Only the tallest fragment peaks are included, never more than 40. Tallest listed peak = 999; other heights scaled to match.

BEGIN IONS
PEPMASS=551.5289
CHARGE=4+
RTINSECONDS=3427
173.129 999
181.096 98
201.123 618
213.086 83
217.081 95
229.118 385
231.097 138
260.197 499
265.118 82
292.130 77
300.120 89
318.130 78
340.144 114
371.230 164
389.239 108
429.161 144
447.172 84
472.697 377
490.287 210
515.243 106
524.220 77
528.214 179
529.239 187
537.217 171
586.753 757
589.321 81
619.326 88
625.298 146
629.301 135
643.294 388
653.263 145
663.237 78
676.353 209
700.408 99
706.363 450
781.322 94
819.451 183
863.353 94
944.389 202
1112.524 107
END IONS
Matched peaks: 260.197 (y2), 389.239 (y3), 490.287 (y4), 619.326 (y5), 706.363 (y6), 819.451 (y7), 229.118 (b2), 529.239 (b8^2+), 586.753 (b9^2+), 643.294 (b10^2+), 371.230 (y3-18), 201.123 (a2), 213.086 (internal ET-18), 217.081 (internal SE), 231.097 (internal ET), 292.130 (internal YQ), 300.120 (internal SET-18), 318.130 (internal SET), 447.172 (internal SETE), 524.220 (internal DRHD)
Proposed sequence: VEYQEDRHDLVISETELK
Confidence: 0.99
Other possibilities: none
Modifications: none | Theoretical neutral mass: 2202.0804 Da | Error: +2.7 ppm | Share of listed intensity explained: 57% | Protein match: Adenylyl cyclase-associated protein (CAP2, A0ABI7YY55) | Location: 450-467 | Protein's organism: Felis catus

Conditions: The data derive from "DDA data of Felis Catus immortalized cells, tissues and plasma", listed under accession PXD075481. The sample originates from Felis catus. Sample conditions: material: brain tissue; health: healthy. Proteins were digested with trypsin. Mass spectrometer: Q Exactive HF. Fragmentation method: HCD.